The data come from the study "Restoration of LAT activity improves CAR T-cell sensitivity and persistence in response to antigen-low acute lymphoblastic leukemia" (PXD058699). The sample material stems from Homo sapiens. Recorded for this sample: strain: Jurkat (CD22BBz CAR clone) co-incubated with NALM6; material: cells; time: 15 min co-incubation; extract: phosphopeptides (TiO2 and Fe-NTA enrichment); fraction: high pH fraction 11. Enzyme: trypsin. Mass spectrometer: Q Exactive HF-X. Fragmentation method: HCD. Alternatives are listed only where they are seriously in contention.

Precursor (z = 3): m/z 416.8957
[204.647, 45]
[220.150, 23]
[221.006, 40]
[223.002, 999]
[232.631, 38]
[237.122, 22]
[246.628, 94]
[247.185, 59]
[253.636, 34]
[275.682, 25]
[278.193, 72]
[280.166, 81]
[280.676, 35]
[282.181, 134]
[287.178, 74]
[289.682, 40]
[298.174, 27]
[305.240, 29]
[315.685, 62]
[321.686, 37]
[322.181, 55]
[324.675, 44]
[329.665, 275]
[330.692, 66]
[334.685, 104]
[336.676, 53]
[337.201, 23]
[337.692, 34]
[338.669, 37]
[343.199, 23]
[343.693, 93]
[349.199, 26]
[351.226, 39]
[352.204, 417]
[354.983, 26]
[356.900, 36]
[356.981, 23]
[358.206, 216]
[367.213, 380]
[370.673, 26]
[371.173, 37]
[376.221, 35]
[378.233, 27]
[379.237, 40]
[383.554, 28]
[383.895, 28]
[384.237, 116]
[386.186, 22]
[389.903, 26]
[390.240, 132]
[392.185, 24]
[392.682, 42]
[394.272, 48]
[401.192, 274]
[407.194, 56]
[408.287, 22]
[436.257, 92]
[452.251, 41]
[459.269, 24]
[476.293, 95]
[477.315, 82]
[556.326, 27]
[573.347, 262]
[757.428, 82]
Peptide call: R[Label:13C(6)]R[Label:13C(6)]S[Phospho]PSPPPTR[Label:13C(6)], probable, 95%
Modified residues: a heavy SILAC label on R1, a heavy SILAC label on R2, phosphorylation on S3 and a heavy SILAC label on R10; Molecular formula: C30[13C]18H84N19O17P; Share of listed intensity explained: 24%; Bonds covered: 5 of 9; From protein: Serine/arginine repetitive matrix protein 1 (SRRM1, Q8IYB3); Residues: 547-556; Order taken from the database: R1-S3, P8-R10
What each peak is:
379.237: y3
476.293: y4
573.347: y5
287.178: y5^2
330.692: y6^2
757.428: y7
246.628: b3^2
338.669: b5^2
459.269: y4-NH3
556.326: y5-NH3
321.686: y6-H2O^2
322.181: y6-NH3^2
394.272: b3-H3PO4
289.682: b5-H3PO4^2
329.665: b5-H2O^2
384.237: p-H3PO4^3